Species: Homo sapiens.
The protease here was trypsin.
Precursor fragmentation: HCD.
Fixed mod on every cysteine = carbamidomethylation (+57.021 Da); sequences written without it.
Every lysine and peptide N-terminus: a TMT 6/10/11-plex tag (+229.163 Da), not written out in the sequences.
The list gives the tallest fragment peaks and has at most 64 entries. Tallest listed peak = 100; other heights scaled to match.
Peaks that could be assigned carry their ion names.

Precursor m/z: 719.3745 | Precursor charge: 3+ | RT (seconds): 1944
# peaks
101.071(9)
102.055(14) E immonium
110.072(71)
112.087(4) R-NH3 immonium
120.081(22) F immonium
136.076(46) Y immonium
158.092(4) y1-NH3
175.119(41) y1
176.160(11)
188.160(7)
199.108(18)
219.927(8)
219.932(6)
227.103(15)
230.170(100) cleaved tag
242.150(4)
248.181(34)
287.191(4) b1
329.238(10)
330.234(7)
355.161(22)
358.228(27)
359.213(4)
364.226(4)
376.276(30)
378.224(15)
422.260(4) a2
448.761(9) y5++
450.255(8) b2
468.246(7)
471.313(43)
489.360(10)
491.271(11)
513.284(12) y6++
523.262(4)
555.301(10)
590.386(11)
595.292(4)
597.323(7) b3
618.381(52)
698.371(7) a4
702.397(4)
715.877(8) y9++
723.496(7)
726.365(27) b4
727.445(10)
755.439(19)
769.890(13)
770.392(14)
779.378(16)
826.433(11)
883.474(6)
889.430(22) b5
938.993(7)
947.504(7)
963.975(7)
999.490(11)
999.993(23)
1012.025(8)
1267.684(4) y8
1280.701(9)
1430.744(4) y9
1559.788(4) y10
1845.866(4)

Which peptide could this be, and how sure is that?
GYFEYIEENKYSR
Conf.: very high
Another precursor seems to contribute: QLFHPEQLITGKEDAANNYAR (4+), giving b2 471.313, y4 523.262, b3 618.381, b4 755.439, y7 779.378